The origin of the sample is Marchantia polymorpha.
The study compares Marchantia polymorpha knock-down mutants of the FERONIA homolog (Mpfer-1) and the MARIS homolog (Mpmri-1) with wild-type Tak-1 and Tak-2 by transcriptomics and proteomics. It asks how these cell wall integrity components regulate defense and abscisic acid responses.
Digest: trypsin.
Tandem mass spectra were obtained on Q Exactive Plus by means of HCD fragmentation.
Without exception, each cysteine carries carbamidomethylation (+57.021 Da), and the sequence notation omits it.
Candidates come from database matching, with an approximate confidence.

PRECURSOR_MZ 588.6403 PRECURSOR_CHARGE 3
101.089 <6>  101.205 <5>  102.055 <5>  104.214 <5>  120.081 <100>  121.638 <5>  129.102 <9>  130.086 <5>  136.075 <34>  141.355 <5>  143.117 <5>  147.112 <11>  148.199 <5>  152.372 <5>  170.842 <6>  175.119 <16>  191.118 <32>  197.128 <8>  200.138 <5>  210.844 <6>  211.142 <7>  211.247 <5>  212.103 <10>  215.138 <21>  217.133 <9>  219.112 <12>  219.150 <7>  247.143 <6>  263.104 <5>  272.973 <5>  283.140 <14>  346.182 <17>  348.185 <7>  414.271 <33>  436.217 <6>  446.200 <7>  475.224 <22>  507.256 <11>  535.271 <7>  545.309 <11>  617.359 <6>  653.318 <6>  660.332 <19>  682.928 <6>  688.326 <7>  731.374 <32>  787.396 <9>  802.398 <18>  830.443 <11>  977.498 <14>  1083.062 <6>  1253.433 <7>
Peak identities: 147.112 y(1) +K; 414.271 y(4) +PGL; 545.309 y(5) +M; 660.332 y(6) +D; 731.374 y(7) +A; 830.443 y(8) +V; 977.498 y(9) +F; 688.326 b(6); 787.396 b(7) +V; 129.102 y(1)-H2O; 130.086 y(1)-NH3; 436.217 b(4)-H2O; 507.256 b(5)-H2O; 102.055 a(1); 215.138 a(2); 211.142 internal LP; 212.103 internal PN; 219.150 internal VF-CO; 247.143 internal VF; 283.140 internal PNA; 446.200 internal PNAY; 120.081 imm F; 136.075 imm Y
Ranked matches:
  ELPNAYVFVADMPGLK, 0.99
Formula: C82H126N18O23S; Monoisotopic mass: 1762.8964 Da; Intensity explained: 61%; Bonds covered: 8 of 15; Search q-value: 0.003; From protein: SHSP domain-containing protein (AXG93_2912s1160, A0A176WG75); Location: 51-66; Precursor neutral mass: 1762.899 Da; Order taken from the database: E1-Y6, P13-L15